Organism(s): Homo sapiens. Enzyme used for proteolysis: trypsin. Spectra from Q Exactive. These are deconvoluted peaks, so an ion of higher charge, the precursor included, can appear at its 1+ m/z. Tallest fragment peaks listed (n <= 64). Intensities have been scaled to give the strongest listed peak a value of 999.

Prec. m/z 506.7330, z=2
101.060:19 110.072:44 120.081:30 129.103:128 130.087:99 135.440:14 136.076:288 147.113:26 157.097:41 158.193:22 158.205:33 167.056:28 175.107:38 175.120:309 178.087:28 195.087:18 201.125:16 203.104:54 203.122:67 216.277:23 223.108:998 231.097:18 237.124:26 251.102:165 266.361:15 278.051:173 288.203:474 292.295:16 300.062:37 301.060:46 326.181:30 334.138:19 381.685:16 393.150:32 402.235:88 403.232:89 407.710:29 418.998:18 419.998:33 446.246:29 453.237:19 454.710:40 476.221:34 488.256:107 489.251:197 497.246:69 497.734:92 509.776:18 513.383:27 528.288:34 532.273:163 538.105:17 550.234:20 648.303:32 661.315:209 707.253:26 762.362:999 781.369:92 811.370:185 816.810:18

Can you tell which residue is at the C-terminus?
R, that is, arginine.

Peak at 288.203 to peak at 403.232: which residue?
The gap is 115.029, which matches aspartate (D), residue mass 115.027.

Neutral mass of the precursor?
With 1.00728 as the proton mass, (m/z − 1.00728) × 2 = 1011.451 Da.

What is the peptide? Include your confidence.
1. SYTEEDLR: secure, 99%

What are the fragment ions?
y6 = 762.362, a2 = 223.108, y2 = 288.203, y1 = 175.120, imm. Y = 136.076, y5 = 661.315, b2 = 251.102, y4 = 532.273, y3 = 403.232, int. TE-CO = 203.104, b6-H2O = 707.253, b3-H2O = 334.138, int. TE = 231.097, y6^2 = 381.685

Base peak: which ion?
The peak at m/z 762.362 is y6: the last 6 residues (TEEDLR), charge 1+.